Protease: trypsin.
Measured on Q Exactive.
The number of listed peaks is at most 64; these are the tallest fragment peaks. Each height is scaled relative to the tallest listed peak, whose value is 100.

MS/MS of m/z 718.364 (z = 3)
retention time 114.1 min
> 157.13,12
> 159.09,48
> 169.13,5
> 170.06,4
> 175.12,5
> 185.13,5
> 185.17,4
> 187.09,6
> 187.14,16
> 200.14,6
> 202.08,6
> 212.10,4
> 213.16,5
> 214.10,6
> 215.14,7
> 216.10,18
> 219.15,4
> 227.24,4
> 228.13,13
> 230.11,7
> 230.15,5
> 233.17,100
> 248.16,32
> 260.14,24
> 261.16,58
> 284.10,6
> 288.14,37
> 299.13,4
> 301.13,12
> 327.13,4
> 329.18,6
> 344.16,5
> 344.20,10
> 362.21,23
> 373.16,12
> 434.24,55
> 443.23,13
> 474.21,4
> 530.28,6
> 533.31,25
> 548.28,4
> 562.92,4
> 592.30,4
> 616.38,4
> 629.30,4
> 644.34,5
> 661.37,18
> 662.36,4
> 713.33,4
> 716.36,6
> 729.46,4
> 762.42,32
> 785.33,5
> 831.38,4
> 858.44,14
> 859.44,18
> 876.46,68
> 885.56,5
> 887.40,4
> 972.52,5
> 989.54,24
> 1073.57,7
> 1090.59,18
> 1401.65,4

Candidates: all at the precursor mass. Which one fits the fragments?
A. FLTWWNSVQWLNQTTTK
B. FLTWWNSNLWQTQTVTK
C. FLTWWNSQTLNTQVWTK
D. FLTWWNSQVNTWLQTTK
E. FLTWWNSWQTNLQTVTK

C, namely FLTWWNSQTLNTQVWTK.

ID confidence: secure, 99%
Labelled peaks: 248.16: y2; 434.24: y3; 533.31: y4; 661.37: y5; 762.42: y6; 876.46: y7; 989.54: y8; 1090.59: y9; 261.16: b2; 362.21: b3; 548.28: b4; 230.15: y2-H2O; 644.34: y5-NH3; 858.44: y7-H2O; 859.44: y7-NH3; 972.52: y8-NH3; 1073.57: y9-NH3; 344.20: b3-H2O; 530.28: b4-H2O; 716.36: b5-H2O; 831.38: b6-NH3; 233.17: a2; 187.14: int LT-CO; 200.14: int LN-CO; 202.08: int NS; 212.10: int QT-H2O; 215.14: int LT; 216.10: int SQ; 228.13: int LN; 230.11: int QT; 260.14: int TW-CO; 288.14: int TW; 301.13: int WN; 329.18: int TLN; 344.16: int NTQ; 373.16: int WW; 443.23: int NTQV; 474.21: int TWW; 159.09: W immonium